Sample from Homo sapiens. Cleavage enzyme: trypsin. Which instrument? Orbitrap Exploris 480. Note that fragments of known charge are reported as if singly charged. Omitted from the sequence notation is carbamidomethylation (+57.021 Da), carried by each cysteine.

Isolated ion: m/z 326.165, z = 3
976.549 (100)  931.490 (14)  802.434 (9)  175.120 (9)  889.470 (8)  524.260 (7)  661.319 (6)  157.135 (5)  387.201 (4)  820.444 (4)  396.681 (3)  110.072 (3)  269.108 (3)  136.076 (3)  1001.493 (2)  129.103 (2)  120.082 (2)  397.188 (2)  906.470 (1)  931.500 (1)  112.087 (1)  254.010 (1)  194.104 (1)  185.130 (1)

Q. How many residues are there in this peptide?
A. Peptide length = 8 residues.

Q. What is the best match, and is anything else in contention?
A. ALMHHPDR [high, 99%]

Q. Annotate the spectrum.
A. 110.072 -> immonium H, 112.087 -> immonium R-NH3, 157.135 -> a2, 175.120 -> y1, 185.130 -> b2, 194.104 -> y3^2+, 387.201 -> y3, 396.681 -> y6^2+, 524.260 -> y4, 661.319 -> y5